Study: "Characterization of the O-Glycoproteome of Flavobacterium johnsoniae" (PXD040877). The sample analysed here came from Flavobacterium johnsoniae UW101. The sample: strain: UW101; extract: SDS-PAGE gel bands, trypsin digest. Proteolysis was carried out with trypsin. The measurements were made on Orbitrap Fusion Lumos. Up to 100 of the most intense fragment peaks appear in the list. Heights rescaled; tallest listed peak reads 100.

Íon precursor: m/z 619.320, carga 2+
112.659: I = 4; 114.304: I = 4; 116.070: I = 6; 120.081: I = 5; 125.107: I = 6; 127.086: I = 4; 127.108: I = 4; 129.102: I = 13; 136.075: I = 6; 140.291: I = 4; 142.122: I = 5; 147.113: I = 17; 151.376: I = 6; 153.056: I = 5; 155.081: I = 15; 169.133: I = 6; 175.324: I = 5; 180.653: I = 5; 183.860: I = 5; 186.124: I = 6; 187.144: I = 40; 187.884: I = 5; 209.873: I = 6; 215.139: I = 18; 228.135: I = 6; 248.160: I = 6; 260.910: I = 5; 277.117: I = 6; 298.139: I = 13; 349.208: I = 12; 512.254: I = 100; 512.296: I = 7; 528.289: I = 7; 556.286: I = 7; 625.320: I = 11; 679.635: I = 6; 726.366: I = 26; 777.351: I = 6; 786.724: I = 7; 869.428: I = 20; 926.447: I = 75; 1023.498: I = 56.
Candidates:
* LTPGE(me)TFETTK, 90%
Formula: C55H88N12O20 | Matched intensity: 76% | Bond coverage: 8 of 10 | Species: Flavobacterium johnsoniae | Neutral mass: 1236.625 Da | Order taken from the database: L1-T2, F7-E8
Fragment matches:
| m/z | ion |
|---|---|
| 512.254 | y9^2 |
| 926.447 | y8 |
| 1023.498 | y9 |
| 187.144 | a2 |
| 726.366 | y6 |
| 869.428 | y7 |
| 215.139 | b2 |
| 147.113 | y1 |
| 155.081 | int(PG) |
| 298.139 | int(PGE(me)) |
| 129.102 | y1-H2O |
| 349.208 | y3 |
| 625.320 | y5 |
| 248.160 | y2 |
| 277.117 | int(FE) |
| 120.081 | immonium F |
| 127.086 | int(PG-CO) |